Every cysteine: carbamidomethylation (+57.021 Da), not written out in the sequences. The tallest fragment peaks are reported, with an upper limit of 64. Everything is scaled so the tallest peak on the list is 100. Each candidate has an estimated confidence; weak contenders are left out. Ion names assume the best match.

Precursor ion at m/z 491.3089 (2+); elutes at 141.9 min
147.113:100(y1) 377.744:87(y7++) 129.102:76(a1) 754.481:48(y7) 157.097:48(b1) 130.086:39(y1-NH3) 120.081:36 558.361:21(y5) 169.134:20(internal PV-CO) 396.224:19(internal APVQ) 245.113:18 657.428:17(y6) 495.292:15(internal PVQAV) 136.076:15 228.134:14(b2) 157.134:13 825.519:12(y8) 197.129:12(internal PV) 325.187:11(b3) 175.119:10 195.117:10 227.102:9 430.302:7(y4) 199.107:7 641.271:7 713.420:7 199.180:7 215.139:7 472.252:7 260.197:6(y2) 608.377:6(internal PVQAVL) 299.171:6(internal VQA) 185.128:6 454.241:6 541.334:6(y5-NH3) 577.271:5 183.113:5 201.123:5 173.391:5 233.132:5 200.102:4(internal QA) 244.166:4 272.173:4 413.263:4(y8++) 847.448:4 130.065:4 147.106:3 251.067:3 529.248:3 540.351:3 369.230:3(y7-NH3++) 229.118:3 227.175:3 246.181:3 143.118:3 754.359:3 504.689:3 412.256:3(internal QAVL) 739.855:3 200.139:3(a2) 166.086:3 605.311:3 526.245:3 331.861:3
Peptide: (carb)-LAPVQAVLK
Probability: 0.85
Alternatives: none in contention
PTMs: carbamylation on the N-terminus
Elemental formula: C45H80N12O12
Calculated mass: 980.6019 Da
Precursor mass error: +1.4 ppm
Share of listed intensity explained: 70%
Cleavages seen: 7 of 8
Residues the ladder does not order: A6-V7

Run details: Label-free metaproteomics of stool microbes from healthy volunteers and ulcerative colitis patients, run in parallel with 16S rRNA sequencing, to find proteins differing between the groups. A subset of samples was also enriched with a biotinylated fluorophosphonate probe to profile active serine hydrolases. The sample: organism: human gut microbiota; material: fecal microbes (stool). Proteins were digested with trypsin. Fragmentation was carried out by HCD, with Orbitrap Fusion as the instrument.